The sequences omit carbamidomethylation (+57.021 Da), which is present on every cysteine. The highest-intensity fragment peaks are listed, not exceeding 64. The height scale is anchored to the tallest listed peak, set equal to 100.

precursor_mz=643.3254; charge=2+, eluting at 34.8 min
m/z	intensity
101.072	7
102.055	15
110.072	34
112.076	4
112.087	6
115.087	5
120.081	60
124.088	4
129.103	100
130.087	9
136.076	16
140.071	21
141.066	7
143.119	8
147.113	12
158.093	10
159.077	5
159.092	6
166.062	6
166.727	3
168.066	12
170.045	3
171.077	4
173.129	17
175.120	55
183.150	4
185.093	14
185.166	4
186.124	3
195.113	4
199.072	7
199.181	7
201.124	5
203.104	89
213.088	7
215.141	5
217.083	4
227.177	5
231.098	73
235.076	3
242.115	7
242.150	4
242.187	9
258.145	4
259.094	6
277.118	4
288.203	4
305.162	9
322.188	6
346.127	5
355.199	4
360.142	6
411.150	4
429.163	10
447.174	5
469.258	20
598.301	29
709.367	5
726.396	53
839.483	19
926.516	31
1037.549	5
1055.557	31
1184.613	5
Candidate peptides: {"TEESIKEFFR": "99%"}
Molecular formula: C58H88N14O19; Precursor mass error: +1.0 ppm; Intensity explained: 64%; Bonds covered: 8 of 9; From protein: Eukaryotic translation initiation factor 4B (EIF4B, P23588); Organism: Homo sapiens; Stretches of unproven order: T1-E2
Annotation: 102.055: E immonium, 112.087: R-NH3 immonium, 120.081: F immonium, 158.093: y1-NH3, 173.129: SI-CO internal, 175.120: y1, 199.072: ES-H2O internal, 201.124: SI internal, 203.104: a2, 213.088: b2-H2O, 217.083: ES internal, 231.098: b2, 242.187: IK internal, 258.145: KE internal, 259.094: EE internal, 277.118: EF internal, 305.162: y2-NH3, 322.188: y2, 346.127: EES internal, 360.142: b3, 429.163: b4-H2O, 447.174: b4, 469.258: y3, 598.301: y4, 709.367: y5-NH3, 726.396: y5, 839.483: y6, 926.516: y7, 1037.549: y8-H2O, 1055.557: y8

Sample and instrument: Taxonomy: Homo sapiens. Experimental condition: clinical group: histologically normal; time: adult; material: B cells; extract: basic reversed-phase peptide fractionation; method: basic reversed-phase fractionation, LTQ Orbitrap Velos; fraction: 24. Fragmentation was done with HCD.